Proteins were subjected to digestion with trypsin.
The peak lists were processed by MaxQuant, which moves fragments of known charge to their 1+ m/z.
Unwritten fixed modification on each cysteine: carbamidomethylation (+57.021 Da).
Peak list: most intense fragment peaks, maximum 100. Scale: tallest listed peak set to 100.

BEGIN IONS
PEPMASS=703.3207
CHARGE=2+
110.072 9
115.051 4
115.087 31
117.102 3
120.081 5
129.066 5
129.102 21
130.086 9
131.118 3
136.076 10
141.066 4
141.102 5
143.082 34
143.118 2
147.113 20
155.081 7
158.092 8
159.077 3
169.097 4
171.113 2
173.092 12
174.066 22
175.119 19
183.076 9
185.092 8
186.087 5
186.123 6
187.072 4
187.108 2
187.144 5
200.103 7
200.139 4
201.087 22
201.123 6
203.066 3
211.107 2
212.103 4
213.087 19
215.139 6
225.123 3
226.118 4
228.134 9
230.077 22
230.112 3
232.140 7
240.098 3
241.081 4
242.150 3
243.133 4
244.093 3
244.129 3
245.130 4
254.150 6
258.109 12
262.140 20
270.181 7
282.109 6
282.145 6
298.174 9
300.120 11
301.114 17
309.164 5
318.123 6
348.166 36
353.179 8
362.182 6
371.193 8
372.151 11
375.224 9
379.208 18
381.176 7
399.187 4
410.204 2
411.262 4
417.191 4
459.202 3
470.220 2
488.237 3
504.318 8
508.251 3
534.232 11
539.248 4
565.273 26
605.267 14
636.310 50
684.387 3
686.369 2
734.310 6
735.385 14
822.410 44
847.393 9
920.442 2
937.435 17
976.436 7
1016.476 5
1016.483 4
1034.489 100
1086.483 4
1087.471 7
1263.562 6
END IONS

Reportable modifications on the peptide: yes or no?
The answer is no.

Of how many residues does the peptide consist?
Residue count: 15.

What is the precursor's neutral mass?
1404.627 Da [(m/z − 1.00728) × 2].

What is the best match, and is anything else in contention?
AAGGDPDSVAGEFGR
Match confidence: near certain

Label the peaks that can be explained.
115.05 is int(GG); 115.09 is a2; 120.08 is imm. F; 129.07 is int(AG); 143.08 is b2; 143.12 is int(VA-CO); 158.09 is y1-NH3; 159.08 is int(GE-CO); 169.10 is int(SV-H2O); 171.11 is int(VA); 175.12 is y1; 185.09 is int(DP-CO); 186.09 is int(AGG); 187.07 is int(GE); 187.11 is int(SV); 200.10 is b3; 203.07 is int(DS); 213.09 is int(DP); 228.13 is int(VAG); 230.08 is int(GGD); 232.14 is y2; 240.10 is int(AGE-H2O); 258.11 is int(AGE); 282.11 is int(PDS-H2O); 300.12 is int(PDS); 301.11 is int(AGGD); 362.18 is y3-NH3; 372.15 is b5; 379.21 is y3; 399.19 is int(PDSV); 508.25 is y4; 565.27 is y5; 636.31 is y6; 735.39 is y7; 822.41 is y8; 937.44 is y9; 1016.48 is y10-H2O; 1034.49 is y10; 1263.56 is y13

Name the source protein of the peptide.
Eukaryotic translation initiation factor 3 subunit L (LOC118272766, A0A2H1X138, Spodoptera frugiperda), residues 219 to 233; the same sequence is also encoded elsewhere (other genes: 1).

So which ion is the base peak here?
That's y10 at m/z 1034.489, in other words the last 10 residues (PDSVAGEFGR), charge 1+.

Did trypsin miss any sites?
No site was missed.